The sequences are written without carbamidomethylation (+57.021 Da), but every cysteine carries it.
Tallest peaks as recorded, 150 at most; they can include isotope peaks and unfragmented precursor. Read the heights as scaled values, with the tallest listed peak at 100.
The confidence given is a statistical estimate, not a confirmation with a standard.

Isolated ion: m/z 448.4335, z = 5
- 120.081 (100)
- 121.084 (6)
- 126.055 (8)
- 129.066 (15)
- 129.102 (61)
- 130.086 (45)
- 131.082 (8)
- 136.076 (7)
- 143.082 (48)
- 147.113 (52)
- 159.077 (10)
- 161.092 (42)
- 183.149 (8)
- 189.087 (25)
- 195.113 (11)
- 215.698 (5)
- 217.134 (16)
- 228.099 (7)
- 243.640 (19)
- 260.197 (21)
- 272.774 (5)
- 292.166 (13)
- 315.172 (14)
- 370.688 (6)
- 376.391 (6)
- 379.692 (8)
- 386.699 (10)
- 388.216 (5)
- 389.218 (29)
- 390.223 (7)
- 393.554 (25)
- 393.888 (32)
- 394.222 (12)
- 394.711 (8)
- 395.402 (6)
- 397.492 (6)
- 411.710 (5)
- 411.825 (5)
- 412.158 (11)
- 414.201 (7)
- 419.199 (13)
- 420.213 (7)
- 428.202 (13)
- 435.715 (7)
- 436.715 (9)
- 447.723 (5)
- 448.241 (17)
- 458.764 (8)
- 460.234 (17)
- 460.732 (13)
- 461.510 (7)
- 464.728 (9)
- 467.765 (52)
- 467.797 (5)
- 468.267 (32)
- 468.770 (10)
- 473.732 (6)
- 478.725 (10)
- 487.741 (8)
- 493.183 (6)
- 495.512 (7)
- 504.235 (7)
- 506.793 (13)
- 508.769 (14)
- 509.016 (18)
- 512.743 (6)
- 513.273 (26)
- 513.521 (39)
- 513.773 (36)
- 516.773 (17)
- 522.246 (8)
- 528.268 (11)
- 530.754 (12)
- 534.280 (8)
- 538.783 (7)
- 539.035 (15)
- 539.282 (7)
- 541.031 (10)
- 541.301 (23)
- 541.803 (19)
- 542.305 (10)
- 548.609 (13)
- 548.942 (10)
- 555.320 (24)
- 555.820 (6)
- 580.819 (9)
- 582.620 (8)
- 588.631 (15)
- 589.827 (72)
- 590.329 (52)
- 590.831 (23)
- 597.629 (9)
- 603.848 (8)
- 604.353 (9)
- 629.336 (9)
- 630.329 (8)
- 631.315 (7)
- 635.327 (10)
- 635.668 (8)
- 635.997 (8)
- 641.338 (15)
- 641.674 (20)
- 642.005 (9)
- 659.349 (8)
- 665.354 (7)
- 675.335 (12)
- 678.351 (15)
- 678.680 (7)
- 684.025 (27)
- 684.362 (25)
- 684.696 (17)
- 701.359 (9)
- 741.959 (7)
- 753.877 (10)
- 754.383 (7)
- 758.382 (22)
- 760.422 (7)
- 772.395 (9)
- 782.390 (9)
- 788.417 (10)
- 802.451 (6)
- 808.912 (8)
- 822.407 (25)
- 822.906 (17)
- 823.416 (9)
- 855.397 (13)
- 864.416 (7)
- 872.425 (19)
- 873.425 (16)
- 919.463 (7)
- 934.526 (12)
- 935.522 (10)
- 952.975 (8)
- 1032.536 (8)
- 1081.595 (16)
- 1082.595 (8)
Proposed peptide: STGATRKDENPFSFRHFLK
ID confidence: strong
Formula: C100H152N30O29
Mass error: -1.4 ppm
Share of listed intensity explained: 47%
Backbone bonds with an ion: 8 of 18
From protein: Uncharacterized protein LOC113498036 isoform X1 (LOC113498036, A0A7E5VZE1)
Position in protein: 68-86
Fragment annotation: imm. F (120.081) | y9^2+ (589.827) | y1-H2O (129.102) | y7^2+ (467.765) | y1 (147.113) | y9^2+ isotope (590.329) | y1-NH3 (130.086) | a2 (161.092) | y7^2+ isotope (468.267) | y9^3+ isotope (393.888) | y17^3+ (684.025) | y17^3+ isotope (684.362) | b2 (189.087) | y9^3+ (393.554) | y8^2+ (541.301) | y9^2+ 2nd isotope (590.831) | y2 (260.197) | y15^3+ isotope (641.674) | y8^2+ isotope (541.803) | y17^3+ 2nd isotope (684.696) | y8 (1081.595) | y15^3+ (641.338) | y9^3+ 2nd isotope (394.222) | b10^2+ (530.754) | y7 (934.526) | internal-SFRH (528.268) | y7^2+ 2nd isotope (468.770) | y8^2+ 2nd isotope (542.305) | internal-PFSFR (635.327) | y7 isotope (935.522) | y15^3+ 2nd isotope (642.005) | b9-H2O^2+ (464.728) | y9-H2O^2+ (580.819) | y8 isotope (1082.595) | b10-NH3^2+ (522.246) | y7-H2O^2+ (458.764) | b3-H2O (228.099) | b9^2+ (473.732) | imm. F isotope (121.084)

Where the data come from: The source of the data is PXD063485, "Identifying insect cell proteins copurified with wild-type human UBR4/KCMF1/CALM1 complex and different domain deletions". Taxon: Trichoplusia ni. Sample details: strain: High Five cells; material: purified recombinant human UBR4/KCMF1/CALM1 complex with copurified insect proteins; extract: HisTrap affinity and size-exclusion purification. Proteins were subjected to digestion with trypsin. Fragmentation by HCD; spectra measured on Orbitrap Exploris 480.